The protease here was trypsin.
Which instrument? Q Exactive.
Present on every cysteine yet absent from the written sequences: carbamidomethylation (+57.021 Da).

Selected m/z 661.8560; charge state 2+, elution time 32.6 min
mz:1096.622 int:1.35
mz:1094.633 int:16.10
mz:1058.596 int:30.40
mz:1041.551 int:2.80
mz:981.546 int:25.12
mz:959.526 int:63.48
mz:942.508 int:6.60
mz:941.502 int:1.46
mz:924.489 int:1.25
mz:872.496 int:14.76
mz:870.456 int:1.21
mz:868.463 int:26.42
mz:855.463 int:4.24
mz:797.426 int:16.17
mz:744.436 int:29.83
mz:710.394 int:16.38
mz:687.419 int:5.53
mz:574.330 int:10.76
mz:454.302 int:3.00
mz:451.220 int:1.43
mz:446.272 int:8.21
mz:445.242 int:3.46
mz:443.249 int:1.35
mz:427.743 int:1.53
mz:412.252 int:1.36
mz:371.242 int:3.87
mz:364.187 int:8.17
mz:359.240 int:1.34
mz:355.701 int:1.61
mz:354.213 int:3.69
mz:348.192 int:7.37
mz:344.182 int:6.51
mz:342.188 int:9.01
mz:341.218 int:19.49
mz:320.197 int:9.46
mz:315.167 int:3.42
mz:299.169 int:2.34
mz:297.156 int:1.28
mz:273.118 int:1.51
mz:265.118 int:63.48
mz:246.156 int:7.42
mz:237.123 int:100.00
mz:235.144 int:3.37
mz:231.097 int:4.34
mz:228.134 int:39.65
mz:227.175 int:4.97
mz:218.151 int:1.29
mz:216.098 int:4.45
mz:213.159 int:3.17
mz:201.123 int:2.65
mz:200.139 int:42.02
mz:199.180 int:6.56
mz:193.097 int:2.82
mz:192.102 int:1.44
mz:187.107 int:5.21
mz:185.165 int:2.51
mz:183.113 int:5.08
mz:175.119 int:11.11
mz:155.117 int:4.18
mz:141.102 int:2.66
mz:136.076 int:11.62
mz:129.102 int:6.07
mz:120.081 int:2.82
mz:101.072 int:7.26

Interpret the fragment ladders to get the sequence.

The 2+ precursor ion, m/z 661.8560, has neutral mass 1321.697 Da.

y series | from C-terminus | start H2O + H+ (19.018):
y1 175.119: +156.101 = R
y2 246.156: +71.037 = A
y3 359.240: +113.084 = L/I
y4 446.272: +87.032 = S
y5 574.330: +128.058 = Q
y6 687.419: +113.089 = L/I
y7 744.436: +57.017 = G
y8 872.496: +128.060 = Q
y9 959.526: +87.030 = S
y10 1058.596: +99.070 = V
Last y ion to MH+: 264.11 = maybe T + Y; order not shown

b series, N-terminal end first, starting from the mass of a proton (1.007):
b2 265.118: +264.111 = maybe T + Y; order not shown
b3 364.187: +99.069 = V
b4 451.220: +87.033 = S

These steps get as far as {264.111}VSQGLQSLAR, leaving the gaps open. L is written for L/I.

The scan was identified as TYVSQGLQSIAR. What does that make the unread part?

The gap of 264.111 is TY, calculated 264.111.
Its calculated mass is 1321.699 Da, and the precursor gives 1321.697.

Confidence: firm
Explained peaks:
immonium Q 101.072
immonium Y 136.076
y1 175.119
int. SI-H2O 183.113
int. VS 187.107
int. SI 201.123
int. SQ 216.098
a2 237.123
y2 246.156
b2 265.118
int. SQG 273.118
int. VSQ-H2O 297.156
int. QGL 299.169
int. VSQ 315.167
y3 359.240
b3 364.187
y8-H2O^2 427.743
y4 446.272
b4 451.220
y5 574.330
y6 687.419
y7 744.436
y8-NH3 855.463
y8 872.496
y9-NH3 942.508
y9 959.526
y10 1058.596
Probably mixed in: NIIIASPNGAPVR, charge 2, m/z 661.38; its peaks: b2 228.134, b3 341.218, y3 371.242, b4 454.302, y7 710.394, y8 797.426, y9 868.463, y10 981.546, y11 1094.633